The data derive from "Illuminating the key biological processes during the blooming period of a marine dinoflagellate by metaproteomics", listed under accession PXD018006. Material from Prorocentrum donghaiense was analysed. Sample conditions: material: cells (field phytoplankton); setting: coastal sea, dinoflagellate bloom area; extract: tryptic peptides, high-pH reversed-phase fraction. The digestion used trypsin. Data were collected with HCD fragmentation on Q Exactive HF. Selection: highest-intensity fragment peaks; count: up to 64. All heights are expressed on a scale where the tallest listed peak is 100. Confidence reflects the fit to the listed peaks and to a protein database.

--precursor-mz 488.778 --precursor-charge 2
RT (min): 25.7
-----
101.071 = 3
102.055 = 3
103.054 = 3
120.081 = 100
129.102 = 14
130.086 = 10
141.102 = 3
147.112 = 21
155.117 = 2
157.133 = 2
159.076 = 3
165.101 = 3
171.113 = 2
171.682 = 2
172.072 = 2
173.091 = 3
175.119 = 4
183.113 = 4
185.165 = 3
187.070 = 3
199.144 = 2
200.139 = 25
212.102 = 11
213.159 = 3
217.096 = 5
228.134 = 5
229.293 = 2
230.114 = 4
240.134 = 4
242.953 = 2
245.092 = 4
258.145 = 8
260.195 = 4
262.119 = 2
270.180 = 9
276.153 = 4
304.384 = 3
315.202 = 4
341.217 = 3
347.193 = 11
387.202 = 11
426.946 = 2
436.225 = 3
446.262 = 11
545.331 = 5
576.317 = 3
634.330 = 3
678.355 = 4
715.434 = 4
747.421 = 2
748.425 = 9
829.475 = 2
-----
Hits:
1) FNGLVVAEK (prob. 0.99)
Chemical formula: C45H73N11O13
Theoretical neutral mass: 975.5389 Da
Cleavages seen: 7 of 8
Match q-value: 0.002
Source protein: GST C-terminal domain-containing protein (PCOR1329_LOCUS51177, A0ABN9USA5)
Protein positions: 30-38
Residues whose order the peaks leave open: G3-L4
Peak identities:
120.081  imm. F
147.112  y1
129.102  y1-H2O
446.262  y4
347.193  y3
130.086  y1-NH3
270.180  internal GLV
258.145  y2-H2O
545.331  y5
715.434  y7
276.153  y2
245.092  b2-NH3
102.055  imm. E
185.165  internal LV-CO
213.159  internal LV
172.072  internal NG
829.475  y8
171.113  internal GL
262.119  b2
199.144  internal VV